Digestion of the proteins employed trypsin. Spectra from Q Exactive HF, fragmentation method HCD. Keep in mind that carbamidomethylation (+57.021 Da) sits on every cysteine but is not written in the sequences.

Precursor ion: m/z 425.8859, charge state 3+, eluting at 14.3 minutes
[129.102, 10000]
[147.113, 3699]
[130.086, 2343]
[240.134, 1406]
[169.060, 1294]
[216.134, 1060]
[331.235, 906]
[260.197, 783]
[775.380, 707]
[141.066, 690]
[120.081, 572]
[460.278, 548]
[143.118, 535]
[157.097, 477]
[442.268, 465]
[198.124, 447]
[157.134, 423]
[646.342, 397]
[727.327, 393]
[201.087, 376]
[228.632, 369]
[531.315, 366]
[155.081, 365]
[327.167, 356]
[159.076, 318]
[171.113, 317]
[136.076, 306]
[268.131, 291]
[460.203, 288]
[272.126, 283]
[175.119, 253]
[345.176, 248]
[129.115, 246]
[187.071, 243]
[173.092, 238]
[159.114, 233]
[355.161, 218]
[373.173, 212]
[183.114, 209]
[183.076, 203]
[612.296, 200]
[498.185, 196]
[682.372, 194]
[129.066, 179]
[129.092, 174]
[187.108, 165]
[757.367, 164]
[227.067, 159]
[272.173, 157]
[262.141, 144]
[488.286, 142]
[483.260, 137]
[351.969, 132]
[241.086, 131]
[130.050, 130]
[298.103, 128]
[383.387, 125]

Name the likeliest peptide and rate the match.
EGVSKEDAEALK - confident, 99%

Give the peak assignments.
y1-H2O 129.102, y1-NH3 130.086, y1 147.113, a2 159.076, b2-H2O 169.060, b2 187.071, y2 260.197, b3-H2O 268.131, int(AEA) 272.126, y3 331.235, a4 345.176, b4-H2O 355.161, b4 373.173, y4-H2O 442.268, int(SKED) 460.203, y4 460.278, b5-H2O 483.260, y5 531.315, b6-H2O 612.296, y6 646.342, b7-H2O 727.327, y7-H2O 757.367, y7 775.380

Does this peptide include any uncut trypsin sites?
Count: 1. Location: after K5.

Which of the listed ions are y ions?
y1, y2, y3, y4, y5, y6 and y7.